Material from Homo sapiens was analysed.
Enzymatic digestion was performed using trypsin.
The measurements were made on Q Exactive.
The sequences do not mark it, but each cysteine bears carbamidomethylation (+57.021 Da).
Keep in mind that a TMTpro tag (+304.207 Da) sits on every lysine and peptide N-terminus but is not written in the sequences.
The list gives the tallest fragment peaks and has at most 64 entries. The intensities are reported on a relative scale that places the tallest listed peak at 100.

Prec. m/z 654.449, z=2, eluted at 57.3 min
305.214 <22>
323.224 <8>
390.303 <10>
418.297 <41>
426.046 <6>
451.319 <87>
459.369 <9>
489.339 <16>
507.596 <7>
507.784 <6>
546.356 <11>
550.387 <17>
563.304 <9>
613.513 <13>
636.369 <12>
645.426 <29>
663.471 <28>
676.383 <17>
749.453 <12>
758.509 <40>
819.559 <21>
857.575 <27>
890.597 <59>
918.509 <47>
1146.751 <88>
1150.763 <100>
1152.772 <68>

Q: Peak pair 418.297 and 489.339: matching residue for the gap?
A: A residue mass of 71.037, that of alanine (A), matches the observed gap of 71.042.

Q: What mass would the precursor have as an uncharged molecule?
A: 1306.883 Da [(m/z − 1.00728) × 2].

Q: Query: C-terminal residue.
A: Lysine, symbol K.

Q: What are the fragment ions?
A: y(1)+ at 451.319; y(2)+ at 550.387; y(3)+ at 663.471; y(5)+ at 819.559; y(6)+ at 890.597; b(1)+ at 418.297; b(2)+ at 489.339; b(3)+ at 546.356; b(4)+ at 645.426; b(5)+ at 758.509; b(6)+ at 857.575; a(1)+ at 390.303; whole tag at 305.214

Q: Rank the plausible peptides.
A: LAGVLVK
Conf.: 0.99

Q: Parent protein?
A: Acyl-CoA synthetase short-chain family member 3, mitochondrial (ACSS3, Q9H6R3), residues 156 to 162.

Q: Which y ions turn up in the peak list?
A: y1, y2, y3, y5 and y6.

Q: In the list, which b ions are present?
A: b1, b2, b3, b4, b5 and b6.